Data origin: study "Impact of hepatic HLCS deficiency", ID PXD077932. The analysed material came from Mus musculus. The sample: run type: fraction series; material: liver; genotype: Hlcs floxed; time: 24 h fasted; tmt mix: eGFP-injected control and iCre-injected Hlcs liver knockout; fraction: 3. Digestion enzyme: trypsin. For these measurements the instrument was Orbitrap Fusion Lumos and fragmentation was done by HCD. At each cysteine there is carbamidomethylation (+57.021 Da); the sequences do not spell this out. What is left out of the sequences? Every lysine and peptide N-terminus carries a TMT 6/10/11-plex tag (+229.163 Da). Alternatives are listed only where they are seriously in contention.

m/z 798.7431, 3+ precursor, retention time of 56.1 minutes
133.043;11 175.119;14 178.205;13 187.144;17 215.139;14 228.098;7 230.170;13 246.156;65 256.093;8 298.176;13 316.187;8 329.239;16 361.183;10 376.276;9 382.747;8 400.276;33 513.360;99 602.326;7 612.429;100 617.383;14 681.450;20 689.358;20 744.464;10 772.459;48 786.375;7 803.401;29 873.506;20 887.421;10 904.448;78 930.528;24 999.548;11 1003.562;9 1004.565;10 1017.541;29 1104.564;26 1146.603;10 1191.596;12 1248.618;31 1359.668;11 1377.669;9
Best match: VALVCTGSEGSSITNSQLDAR (99%)
Mods: only the fixed ones | Chemical formula: C95[13C]4H169N28[15N]O37S | Explained intensity: 83% | Source protein: Long-chain fatty acid transport protein 5 (Slc27a5, Q4LDG0) | Protein positions: 130-150 | Precursor neutral mass: 2393.207 Da
Fragment matches: 175.119 y1, 246.156 y2, 361.183 y3, 602.326 y5, 689.358 y6, 803.401 y7, 904.448 y8, 1104.564 y10, 1191.596 y11, 1248.618 y12, 329.239 b1, 400.276 b2, 513.360 b3, 612.429 b4, 772.459 b5, 873.506 b6, 930.528 b7, 1146.603 b9, 786.375 y7-17, 887.421 y8-17, 999.548 b8-18, 1359.668 b12-18, 744.464 a5, 187.144 internal IT-28, 215.139 internal IT, 133.043 immonium C(cam), 230.170 intact tag